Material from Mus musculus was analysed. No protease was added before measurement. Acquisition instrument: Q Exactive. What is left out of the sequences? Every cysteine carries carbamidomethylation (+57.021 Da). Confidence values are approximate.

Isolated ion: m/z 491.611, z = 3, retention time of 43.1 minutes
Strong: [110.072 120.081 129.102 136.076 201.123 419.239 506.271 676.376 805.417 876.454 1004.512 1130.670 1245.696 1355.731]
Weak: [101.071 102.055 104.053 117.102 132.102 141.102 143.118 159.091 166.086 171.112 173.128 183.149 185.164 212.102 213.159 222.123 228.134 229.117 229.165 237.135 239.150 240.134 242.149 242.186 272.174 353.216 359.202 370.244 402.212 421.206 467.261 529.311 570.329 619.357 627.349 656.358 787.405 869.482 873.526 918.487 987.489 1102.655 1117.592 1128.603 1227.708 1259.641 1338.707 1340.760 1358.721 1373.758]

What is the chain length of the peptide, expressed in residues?
The peptide is 13 residues long.

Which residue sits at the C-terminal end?
Phenylalanine, F.

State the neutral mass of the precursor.
The value is 1471.811 Da, the product of (m/z − 1.00728) and 3.

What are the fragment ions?
166.086,y1+ +F
419.239,y3+ +PR
506.271,y4+ +S
619.357,y5+ +L
676.376,y6+ +G
805.417,y7+ +E
876.454,y8+ +A
1004.512,y9+ +Q
1117.592,y10+ +L
1245.696,y11+ +K
1373.758,y12+ +Q
228.134,b2+ +VQ
402.212,y3-NH3+
787.405,y7-H2O+
987.489,y9-NH3+
1355.731,y12-H2O+
143.118,internal GL-CO
171.112,internal GL
173.128,internal LS-CO
201.123,internal LS
242.149,internal LQ
242.186,internal KL
370.244,internal QKL
101.071,imm(Q)
102.055,imm(E)
120.081,imm(F)

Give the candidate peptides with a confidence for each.
VQKLQAEGLSPRF
Confidence: firm, 99%

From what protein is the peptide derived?
Carbonyl reductase [NADPH] 1 (Cbr1, P48758), residues 47 to 59.

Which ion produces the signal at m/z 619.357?
m/z 619.357 is assigned as y5+, that is, the last 5 residues (LSPRF), charge 1+.

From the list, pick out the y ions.
y1, y3, y4, y5, y6, y7, y8, y9, y10, y11 and y12.